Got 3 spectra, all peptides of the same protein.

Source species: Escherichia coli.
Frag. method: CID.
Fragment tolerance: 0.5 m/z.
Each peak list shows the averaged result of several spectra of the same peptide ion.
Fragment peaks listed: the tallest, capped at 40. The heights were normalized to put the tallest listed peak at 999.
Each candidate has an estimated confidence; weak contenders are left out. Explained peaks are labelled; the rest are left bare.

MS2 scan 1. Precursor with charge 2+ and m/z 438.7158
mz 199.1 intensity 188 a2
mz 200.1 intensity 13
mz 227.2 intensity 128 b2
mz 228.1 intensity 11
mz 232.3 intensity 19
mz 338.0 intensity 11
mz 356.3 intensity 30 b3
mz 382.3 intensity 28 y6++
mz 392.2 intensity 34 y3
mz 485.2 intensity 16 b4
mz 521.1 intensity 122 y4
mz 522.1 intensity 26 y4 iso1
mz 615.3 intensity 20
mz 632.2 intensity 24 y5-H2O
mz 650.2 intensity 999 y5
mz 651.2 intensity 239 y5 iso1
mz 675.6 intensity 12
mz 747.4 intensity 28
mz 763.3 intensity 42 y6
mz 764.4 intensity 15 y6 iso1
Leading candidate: IIEEC(+57.02)GR
Estimated confidence: confident

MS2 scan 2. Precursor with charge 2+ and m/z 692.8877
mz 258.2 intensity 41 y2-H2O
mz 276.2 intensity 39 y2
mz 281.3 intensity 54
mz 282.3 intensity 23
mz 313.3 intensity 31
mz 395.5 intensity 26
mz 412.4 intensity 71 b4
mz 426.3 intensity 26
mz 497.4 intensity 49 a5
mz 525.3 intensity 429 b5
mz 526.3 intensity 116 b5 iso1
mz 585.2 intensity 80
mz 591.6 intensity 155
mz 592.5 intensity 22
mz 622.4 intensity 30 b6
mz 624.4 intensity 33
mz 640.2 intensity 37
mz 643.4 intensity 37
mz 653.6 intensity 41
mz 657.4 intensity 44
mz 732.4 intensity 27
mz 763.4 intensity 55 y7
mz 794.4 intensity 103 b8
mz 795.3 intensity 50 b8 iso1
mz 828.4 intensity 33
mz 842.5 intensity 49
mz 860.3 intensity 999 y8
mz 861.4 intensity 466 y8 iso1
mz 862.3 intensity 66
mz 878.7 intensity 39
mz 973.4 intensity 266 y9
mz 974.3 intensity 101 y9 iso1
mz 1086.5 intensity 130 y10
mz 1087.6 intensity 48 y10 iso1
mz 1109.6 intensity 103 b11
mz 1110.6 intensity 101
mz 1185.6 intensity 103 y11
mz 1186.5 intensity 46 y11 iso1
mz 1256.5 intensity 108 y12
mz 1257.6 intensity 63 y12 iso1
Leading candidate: KAVLLPGDLSDEK
Estimated confidence: confident

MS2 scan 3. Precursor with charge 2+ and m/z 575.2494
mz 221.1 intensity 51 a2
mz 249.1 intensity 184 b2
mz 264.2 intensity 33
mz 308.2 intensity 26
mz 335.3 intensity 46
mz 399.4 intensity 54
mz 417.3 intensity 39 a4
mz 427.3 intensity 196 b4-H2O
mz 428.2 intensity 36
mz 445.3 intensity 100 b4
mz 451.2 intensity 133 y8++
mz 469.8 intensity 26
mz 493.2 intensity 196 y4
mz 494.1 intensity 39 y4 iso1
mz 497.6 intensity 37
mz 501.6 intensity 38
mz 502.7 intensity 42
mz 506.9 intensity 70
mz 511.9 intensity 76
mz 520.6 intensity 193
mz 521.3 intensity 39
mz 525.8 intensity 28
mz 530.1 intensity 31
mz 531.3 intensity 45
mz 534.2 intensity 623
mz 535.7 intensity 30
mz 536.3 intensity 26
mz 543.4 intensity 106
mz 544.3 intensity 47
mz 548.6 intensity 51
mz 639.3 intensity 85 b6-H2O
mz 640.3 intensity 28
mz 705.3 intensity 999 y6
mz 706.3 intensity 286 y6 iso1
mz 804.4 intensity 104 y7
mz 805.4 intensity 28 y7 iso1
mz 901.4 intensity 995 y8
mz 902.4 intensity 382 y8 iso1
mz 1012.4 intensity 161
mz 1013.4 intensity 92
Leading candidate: M(+15.99)TPVPDC(+57.02)GEK
Estimated confidence: confident

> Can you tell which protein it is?
Uncharacterized oxidoreductase YghA (yghA, P0AG84).

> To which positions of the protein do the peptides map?
MTPVPDCGEK (30-39), IIEECGR (94-100), KAVLLPGDLSDEK (101-113).

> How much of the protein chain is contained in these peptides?
10% (30 of 294 residues).